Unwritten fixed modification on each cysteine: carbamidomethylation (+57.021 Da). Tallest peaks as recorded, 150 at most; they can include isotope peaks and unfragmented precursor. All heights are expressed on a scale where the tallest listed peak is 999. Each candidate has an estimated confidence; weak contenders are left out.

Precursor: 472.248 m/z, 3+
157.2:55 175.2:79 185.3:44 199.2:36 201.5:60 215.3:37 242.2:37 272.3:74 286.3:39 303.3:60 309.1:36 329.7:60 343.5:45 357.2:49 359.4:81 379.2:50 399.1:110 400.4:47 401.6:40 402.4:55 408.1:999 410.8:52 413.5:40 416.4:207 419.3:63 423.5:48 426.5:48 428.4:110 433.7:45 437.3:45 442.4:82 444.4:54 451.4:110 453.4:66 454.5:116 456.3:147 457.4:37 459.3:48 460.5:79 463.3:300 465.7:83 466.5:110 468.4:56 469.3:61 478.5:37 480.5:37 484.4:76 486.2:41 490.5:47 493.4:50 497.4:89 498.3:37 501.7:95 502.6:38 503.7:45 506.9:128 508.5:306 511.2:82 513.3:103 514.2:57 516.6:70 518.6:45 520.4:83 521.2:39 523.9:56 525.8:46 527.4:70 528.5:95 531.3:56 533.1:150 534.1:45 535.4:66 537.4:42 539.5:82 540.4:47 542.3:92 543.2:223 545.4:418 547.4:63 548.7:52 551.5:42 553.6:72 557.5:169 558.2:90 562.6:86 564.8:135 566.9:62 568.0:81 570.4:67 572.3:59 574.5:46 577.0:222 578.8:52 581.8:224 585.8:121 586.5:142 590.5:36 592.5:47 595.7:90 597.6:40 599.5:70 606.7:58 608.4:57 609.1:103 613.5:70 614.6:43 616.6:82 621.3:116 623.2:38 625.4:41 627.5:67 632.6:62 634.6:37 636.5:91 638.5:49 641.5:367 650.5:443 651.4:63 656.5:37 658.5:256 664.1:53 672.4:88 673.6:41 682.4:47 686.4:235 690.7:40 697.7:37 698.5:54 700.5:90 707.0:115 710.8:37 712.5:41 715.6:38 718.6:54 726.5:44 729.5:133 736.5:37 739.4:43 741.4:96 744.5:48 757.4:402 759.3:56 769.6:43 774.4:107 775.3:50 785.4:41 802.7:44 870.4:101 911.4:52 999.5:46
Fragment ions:
mz,ion
175.2,y1
303.3,y2
416.4,y3
545.4,y4
658.5,y5
729.5,y6
672.4,y11++
428.4,b4
686.4,b6
757.4,b7
870.4,b8
999.5,b9
466.5,precursor-H2O+++
Best candidate: ARAEEEALELQR (confidence 99%)
Mods: none | Bond coverage: 8 of 11 | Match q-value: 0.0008 | Organism: Pogona vitticeps | Precursor neutral mass: 1413.722 Da

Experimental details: The sample under study is from Pogona vitticeps. The protease used was trypsin. These spectra were measured on Orbitrap Fusion Lumos. Fragment masses are of low resolution, good to about 0.5 m/z.